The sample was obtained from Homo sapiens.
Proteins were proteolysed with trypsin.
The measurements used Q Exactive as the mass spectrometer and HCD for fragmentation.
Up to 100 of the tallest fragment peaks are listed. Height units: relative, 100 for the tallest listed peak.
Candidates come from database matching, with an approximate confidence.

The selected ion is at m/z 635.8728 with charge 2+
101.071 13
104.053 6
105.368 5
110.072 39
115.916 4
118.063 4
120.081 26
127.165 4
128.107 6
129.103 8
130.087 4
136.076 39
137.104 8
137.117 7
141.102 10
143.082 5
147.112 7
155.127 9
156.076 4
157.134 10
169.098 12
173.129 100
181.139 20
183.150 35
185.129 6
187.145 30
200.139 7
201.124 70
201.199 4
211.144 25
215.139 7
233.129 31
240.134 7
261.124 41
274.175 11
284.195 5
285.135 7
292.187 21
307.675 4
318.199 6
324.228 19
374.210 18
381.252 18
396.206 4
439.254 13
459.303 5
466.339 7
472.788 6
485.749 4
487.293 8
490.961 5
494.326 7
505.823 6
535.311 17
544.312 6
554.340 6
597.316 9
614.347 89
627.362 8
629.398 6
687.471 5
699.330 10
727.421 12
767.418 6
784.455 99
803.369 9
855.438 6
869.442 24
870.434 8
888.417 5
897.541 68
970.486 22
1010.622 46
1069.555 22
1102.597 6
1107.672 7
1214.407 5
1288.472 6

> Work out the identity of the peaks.
181.139 -> y(1) | 318.199 -> y(2) | 614.347 -> y(5) | 307.675 -> y(5)^2+ | 727.421 -> y(6) | 784.455 -> y(7) | 897.541 -> y(8) | 1010.622 -> y(9) | 1107.672 -> y(10) | 554.340 -> y(10)^2+ | 261.124 -> b(2) | 374.210 -> b(3) | 487.293 -> b(4) | 544.312 -> b(5) | 597.316 -> y(5)-17 | 767.418 -> y(7)-17 | 233.129 -> a(2) | 627.362 -> p-17^2+ | 183.150 -> PI-28 internal | 211.144 -> PI internal | 284.195 -> ILG internal | 324.228 -> PIL internal | 381.252 -> PILG internal | 101.071 -> imm Q | 110.072 -> imm H | 136.076 -> imm Y

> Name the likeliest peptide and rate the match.
YPILGIPQAHR[Label:13C(6)]
Est. probability: 0.99
Also possible: none

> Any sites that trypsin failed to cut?
Zero missed sites.

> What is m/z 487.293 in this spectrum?
m/z 487.293 represents b(4), namely the first 4 residues (YPIL), charge 1+.

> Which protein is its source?
Mitotic interactor and substrate of PLK1 (MISP, Q8IVT2), residues 7 to 17.